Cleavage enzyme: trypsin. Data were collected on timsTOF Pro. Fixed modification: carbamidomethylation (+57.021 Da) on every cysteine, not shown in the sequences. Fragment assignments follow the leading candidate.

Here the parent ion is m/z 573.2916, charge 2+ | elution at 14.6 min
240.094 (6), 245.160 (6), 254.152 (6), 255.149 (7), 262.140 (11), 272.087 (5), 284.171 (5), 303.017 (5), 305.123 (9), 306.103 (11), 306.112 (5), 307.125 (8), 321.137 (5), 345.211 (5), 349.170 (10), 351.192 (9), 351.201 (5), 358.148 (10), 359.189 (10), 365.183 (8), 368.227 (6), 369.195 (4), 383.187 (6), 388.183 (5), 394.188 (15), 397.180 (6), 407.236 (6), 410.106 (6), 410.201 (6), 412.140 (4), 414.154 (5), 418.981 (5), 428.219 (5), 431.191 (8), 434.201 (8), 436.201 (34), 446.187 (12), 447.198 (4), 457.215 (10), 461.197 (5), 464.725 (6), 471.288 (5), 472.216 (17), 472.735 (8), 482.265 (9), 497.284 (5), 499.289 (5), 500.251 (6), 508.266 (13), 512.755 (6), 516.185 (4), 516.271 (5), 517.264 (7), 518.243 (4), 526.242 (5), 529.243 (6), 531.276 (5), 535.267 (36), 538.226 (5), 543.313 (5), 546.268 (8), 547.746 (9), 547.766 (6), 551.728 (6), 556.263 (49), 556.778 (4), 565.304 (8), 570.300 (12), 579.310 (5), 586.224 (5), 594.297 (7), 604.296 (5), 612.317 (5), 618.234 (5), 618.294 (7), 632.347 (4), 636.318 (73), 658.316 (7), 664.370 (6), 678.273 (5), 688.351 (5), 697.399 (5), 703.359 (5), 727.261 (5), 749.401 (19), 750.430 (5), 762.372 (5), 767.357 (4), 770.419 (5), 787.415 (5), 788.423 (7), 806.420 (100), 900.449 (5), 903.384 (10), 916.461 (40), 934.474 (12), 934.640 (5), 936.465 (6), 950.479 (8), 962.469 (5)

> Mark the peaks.
262.140 y2
349.170 y3
436.201 y4
535.267 y5
636.318 y6
749.401 y7
806.420 y8
934.474 y9
516.271 y10^2
397.180 b4
517.264 y5-H2O
518.243 y5-NH3
788.423 y8-H2O
916.461 y9-H2O

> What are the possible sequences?
NPQGITVSSDK (99%)

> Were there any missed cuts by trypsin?
Missed sites: 0.

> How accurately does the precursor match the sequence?
Against the calculated m/z of 573.2935, the error is -3.3 ppm.

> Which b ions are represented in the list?
b4.